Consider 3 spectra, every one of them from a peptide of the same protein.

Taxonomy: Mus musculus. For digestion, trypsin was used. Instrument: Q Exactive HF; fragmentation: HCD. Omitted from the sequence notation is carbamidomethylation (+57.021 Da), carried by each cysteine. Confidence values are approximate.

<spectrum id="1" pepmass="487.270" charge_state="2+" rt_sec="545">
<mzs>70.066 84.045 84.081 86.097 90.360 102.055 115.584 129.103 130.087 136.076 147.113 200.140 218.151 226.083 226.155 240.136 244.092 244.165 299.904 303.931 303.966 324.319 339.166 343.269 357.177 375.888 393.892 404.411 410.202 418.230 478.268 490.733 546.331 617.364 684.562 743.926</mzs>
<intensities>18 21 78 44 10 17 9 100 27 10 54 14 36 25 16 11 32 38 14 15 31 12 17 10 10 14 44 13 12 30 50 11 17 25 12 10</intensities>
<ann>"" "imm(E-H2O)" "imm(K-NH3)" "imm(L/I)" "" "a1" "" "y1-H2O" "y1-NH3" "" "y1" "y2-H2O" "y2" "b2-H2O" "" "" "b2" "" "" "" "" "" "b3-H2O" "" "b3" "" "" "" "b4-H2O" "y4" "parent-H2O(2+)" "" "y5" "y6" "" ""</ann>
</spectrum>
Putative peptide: ENLAKAEAK
Reliability: high

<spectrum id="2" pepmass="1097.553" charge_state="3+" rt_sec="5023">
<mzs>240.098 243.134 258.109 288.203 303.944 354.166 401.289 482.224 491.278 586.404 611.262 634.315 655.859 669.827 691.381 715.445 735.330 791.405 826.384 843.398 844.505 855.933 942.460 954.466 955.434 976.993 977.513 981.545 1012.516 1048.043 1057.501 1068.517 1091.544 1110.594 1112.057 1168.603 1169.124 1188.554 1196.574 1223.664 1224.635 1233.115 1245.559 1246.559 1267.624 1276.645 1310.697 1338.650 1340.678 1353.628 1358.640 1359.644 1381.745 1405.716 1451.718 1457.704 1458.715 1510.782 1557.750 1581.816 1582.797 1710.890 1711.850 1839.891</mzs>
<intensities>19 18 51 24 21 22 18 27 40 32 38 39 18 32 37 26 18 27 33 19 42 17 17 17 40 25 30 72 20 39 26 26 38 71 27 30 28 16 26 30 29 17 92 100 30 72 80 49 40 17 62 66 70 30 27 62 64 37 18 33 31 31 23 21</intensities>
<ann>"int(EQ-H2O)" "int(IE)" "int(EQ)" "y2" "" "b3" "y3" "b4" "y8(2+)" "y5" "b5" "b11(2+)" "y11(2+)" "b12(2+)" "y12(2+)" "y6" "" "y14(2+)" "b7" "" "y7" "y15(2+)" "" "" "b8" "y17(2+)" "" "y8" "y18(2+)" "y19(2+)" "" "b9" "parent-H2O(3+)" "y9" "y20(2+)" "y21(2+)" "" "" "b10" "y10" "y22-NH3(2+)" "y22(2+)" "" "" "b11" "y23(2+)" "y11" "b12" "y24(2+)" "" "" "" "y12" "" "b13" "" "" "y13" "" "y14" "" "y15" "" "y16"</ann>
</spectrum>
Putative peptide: [Gln->pyro-Glu]-QIEQEKSELQAALEEAEASLEHEEGKILR
Reliability: high
Probable second peptide in the scan: AGYTDQVVIGMDVAASEFYR [z=2] - b7 = 735.330, y7 = 843.398, y8 = 942.460, y11 = 1245.559, y12 = 1358.640, y13 = 1457.704

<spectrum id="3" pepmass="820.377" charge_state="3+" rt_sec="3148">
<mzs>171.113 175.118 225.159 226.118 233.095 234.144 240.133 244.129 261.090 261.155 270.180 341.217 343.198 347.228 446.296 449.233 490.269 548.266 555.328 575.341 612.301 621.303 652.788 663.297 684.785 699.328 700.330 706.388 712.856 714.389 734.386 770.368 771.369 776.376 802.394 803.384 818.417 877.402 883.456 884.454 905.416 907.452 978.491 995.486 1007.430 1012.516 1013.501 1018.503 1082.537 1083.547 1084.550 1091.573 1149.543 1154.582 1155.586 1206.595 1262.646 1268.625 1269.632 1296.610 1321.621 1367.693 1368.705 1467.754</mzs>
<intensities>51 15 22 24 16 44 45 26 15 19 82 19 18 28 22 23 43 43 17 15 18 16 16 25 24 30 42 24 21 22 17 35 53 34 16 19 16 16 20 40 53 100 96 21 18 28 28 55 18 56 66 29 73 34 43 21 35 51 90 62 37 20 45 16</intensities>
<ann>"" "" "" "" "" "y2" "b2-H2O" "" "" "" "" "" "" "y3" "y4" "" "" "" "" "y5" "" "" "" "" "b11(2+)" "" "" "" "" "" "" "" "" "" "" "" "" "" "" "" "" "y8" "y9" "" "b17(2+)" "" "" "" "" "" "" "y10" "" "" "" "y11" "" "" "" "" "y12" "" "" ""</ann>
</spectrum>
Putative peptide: EKSEM[Oxidation]KM[Oxidation]EIDDLASNMEVISK
Reliability: fairly high
Probable second peptide in the scan: VDKFMIELDGTENK [z=2] - y2 = 261.155, b3 = 343.198, b4 = 490.269, y5 = 548.266, b5 = 621.303, y6 = 663.297, b6 = 734.386, y7 = 776.376, y8 = 905.416, y9 = 1018.503, y10 = 1149.543, y11 = 1296.610

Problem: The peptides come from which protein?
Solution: Myosin-1 (Myh1, Q5SX40).